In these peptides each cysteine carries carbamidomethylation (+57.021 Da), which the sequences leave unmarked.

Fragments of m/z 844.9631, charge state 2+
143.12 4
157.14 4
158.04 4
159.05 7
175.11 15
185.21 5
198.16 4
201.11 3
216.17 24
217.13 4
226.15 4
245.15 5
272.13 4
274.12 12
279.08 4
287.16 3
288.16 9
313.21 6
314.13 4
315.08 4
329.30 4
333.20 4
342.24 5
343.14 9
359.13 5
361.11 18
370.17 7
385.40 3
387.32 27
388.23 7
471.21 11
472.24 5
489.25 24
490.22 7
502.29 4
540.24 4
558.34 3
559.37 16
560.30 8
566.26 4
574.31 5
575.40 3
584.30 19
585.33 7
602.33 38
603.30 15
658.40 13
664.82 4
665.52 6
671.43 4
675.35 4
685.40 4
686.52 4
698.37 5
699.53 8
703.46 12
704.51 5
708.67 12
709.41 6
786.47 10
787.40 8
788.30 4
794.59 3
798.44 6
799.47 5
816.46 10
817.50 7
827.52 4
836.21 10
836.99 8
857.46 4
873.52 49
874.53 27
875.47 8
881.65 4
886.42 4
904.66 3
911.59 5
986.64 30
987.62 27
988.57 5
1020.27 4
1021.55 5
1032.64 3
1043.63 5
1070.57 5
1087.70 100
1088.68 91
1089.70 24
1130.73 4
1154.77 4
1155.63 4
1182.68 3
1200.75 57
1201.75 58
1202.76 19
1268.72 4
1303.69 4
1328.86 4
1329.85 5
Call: TGDSKITLSQVGDVLR
Confidence in the match: 0.99
Modifications: none
Calculated mass: 1687.9105 Da
Precursor error: +0.7 ppm
Intensity explained: 56%
Cleavages seen: 14 of 15
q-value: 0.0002
Protein match: Myosin light chain 1/3, skeletal muscle isoform (MYL1, P05976)
Residues whose order the peaks leave open: T1-G2
Assigned peaks: y1-18 (157.14) | b2 (159.05) | y1 (175.11) | b3 (274.12) | y2 (288.16) | a4 (333.20) | b4-18 (343.14) | b4 (361.11) | y3 (387.32) | y3 isotope (388.23) | b5-18 (471.21) | b5 (489.25) | b5 isotope (490.22) | y4 (502.29) | y5 (559.37) | y5 isotope (560.30) | a6 (574.31) | b6-18 (584.30) | b6 (602.33) | b6 isotope (603.30) | y6 (658.40) | a7 (675.35) | b7-18 (685.40) | b7 (703.46) | b7 isotope (704.51) | y13^2+ (708.67) | y7 (786.47) | b8-18 (798.44) | b8 (816.46) | parent-18^2+ (836.21) | y8 (873.52) | y8 isotope (874.53) | b9-17 (886.42) | y9 (986.64) | y10-17 (1070.57) | y10 (1087.70) | b11 (1130.73) | y11-18 (1182.68) | y11 (1200.75) | y12 (1328.86)

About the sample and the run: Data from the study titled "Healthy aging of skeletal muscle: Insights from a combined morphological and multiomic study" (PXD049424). This one is from Homo sapiens. Sample conditions: material: skeletal muscle biopsy; clinical group: healthy (no neuromuscular disorder); extract: whole tissue protein lysate, tryptic digest. The peptides result from digestion with trypsin. Instrument = Orbitrap Fusion Lumos; fragmentation = HCD. The fragment scans are low resolution (about ±0.5 m/z).